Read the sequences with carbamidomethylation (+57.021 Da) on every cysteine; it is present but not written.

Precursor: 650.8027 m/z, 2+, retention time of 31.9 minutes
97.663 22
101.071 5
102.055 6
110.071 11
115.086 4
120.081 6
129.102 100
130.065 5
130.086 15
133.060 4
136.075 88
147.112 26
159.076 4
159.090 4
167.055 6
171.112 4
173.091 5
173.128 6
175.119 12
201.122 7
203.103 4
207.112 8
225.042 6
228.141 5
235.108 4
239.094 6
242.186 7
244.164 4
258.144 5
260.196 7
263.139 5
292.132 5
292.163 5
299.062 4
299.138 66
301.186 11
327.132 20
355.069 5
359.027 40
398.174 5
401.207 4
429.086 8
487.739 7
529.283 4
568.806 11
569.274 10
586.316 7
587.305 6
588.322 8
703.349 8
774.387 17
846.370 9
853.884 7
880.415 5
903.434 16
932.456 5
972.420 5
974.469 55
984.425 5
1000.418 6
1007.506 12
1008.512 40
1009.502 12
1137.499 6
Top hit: YYAEAN[+0.9840]RMPGK
P(correct): 98%
Competing matches: none
Modifications: deamidation on N6
Formula: C57H85N15O18S
Theoretical neutral mass: 1299.5918 Da
Error: -0.7 ppm
Matched intensity: 58%
Backbone bonds with an ion: 8 of 10
Peak annotations:
ion	m/z
Imm-E	102.055
y1-H2O	129.102
y1-NH3	130.086
Imm-Y	136.075
y1	147.112
int. YA-CO	207.112
int. YA	235.108
a2	299.138
y3	301.186
b2	327.132
b3	398.174
y9 2+	487.739
y10 2+	569.274
y5	588.322
y6	703.349
y7	774.387
y8	903.434
a8	972.420
y9	974.469
b8	1000.418

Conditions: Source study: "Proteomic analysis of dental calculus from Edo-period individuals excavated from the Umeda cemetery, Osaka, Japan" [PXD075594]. The sample: organism: Homo sapiens; material: dental calculus (archaeological). The protein sample was treated with trypsin for digestion. Which instrument and fragmentation? Q Exactive Plus and HCD.